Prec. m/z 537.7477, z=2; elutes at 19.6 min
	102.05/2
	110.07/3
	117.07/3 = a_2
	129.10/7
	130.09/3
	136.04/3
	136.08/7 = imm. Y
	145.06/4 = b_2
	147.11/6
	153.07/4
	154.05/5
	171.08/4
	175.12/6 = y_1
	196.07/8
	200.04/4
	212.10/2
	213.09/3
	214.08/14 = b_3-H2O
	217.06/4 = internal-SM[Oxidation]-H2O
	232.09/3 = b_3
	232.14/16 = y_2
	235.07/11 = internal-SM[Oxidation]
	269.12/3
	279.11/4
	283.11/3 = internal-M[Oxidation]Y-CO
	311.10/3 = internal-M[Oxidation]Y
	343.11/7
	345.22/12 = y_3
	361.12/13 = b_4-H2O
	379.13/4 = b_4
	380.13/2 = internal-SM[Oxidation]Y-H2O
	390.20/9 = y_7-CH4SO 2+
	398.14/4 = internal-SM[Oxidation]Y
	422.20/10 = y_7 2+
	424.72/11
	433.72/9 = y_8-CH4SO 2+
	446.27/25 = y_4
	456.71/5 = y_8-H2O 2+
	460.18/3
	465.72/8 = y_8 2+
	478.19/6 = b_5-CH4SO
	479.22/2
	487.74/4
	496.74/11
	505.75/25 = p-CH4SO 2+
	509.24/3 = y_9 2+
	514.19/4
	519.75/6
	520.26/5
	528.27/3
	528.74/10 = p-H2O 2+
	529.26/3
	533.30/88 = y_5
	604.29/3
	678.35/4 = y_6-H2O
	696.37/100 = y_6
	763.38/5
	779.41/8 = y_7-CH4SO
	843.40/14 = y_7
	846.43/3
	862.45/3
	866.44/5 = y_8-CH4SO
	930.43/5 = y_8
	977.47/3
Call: GSSM[Oxidation]YSTLGR, 0.99
Molecular formula: C43H71N13O17S | Matched intensity: 77% | Bond coverage: 9 of 9 | Measured neutral mass: 1073.481 Da

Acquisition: Synthetic tryptic peptide pools, 1 h LC gradient, Orbitrap Fusion Lumos, DDA with HCD, ion trap CID, ETD fragmentation methods. Sample details: run type: standard; material: synthetic tryptic peptide pool. Frag. method: HCD. The peptides are synthetic standards.